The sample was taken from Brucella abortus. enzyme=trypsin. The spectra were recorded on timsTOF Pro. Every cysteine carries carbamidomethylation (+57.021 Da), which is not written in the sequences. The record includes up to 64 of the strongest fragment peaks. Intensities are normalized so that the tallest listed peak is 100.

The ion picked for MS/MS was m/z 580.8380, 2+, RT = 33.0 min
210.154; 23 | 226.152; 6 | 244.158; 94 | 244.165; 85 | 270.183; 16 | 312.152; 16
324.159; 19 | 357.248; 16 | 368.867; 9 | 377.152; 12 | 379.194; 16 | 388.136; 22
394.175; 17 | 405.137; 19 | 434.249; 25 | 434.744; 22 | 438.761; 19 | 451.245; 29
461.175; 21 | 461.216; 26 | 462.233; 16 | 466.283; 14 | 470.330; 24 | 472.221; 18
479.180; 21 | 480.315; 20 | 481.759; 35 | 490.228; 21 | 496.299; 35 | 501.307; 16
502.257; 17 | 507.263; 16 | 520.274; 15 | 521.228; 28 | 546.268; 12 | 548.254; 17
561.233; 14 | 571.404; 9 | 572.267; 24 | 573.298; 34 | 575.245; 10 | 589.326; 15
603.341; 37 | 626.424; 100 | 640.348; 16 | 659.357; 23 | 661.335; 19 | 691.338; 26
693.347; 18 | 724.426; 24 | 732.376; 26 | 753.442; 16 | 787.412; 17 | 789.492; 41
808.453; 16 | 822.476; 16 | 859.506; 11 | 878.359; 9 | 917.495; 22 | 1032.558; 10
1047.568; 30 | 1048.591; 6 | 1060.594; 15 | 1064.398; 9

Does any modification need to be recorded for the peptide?
Nope.

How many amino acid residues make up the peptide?
11 residues in total.

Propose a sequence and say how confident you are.
1. IGNSYGVIIPK: 0.99

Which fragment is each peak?
226.152 y2-H2O, 244.165 y2, 357.248 y3, 438.761 y8 2+, 470.330 y4, 575.245 b6-NH3, 626.424 y6, 691.338 b7, 787.412 b8-NH3, 789.492 y7, 859.506 y8-NH3, 917.495 b9, 1047.568 y10

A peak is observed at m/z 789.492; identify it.
The peak at m/z 789.492 is the ion y7, which here means the last 7 residues (YGVIIPK), charge 1+.

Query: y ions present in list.
y2, y3, y4, y6, y7, y8 and y10.

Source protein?
Transcriptional regulator, AbrB family (BruAb1_0580, Q57EH5), residues 8 to 18.